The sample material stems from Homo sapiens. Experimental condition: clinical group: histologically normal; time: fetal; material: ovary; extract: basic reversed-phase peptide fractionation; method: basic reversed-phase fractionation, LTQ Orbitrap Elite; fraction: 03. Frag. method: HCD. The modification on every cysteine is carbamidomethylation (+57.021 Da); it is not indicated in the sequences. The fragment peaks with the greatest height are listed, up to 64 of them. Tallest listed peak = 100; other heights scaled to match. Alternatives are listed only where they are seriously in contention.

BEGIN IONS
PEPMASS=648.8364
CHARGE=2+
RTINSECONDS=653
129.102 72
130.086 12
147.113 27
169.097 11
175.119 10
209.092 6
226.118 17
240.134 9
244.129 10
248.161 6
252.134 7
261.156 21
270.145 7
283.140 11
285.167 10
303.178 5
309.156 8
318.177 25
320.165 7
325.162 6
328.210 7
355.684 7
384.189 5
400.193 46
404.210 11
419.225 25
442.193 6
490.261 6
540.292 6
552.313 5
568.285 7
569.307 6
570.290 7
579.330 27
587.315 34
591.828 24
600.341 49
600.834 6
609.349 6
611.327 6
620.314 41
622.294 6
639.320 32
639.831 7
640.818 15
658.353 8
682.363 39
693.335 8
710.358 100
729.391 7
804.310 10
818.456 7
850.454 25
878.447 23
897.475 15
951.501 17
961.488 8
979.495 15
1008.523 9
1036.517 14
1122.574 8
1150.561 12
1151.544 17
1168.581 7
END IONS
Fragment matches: 147.113 -> y1 +K; 261.156 -> y2 +N; 318.177 -> y3 +G; 419.225 -> y4 +T; 490.261 -> y5 +A; 587.315 -> y6 +P; 658.353 -> y7 +A; 729.391 -> y8 +A; 897.475 -> y10 +PA; 285.167 -> b3 +AGR; 400.193 -> b4 +D; 568.285 -> b6 +PA; 639.320 -> b7 +A; 320.165 -> b7^2+; 710.358 -> b8 +A; 355.684 -> b8^2+; 404.210 -> b9^2+ +P; 878.447 -> b10 +A; 979.495 -> b11 +T; 1036.517 -> b12 +G; 1150.561 -> b13 +N; 129.102 -> y1-18; 130.086 -> y1-17; 244.129 -> y2-17; 569.307 -> y6-18; 570.290 -> y6-17; 622.294 -> b7-17; 693.335 -> b8-17; 961.488 -> b11-18; 540.292 -> a6; 611.327 -> a7; 682.363 -> a8; 850.454 -> a10; 951.501 -> a11; 1008.523 -> a12; 639.831 -> precursor-18^2+; 169.097 -> int PA; 240.134 -> int PAA; 252.134 -> int PAT-18; 270.145 -> int PAT
Best match: AGRDPAAAPATGNK (99%)
Formula: C53H89N19O19 | Calculated mass: 1295.6582 Da | Error: +0.0 ppm | Organism: Homo sapiens | Residues whose order the peaks leave open: A1-R3, P5-A6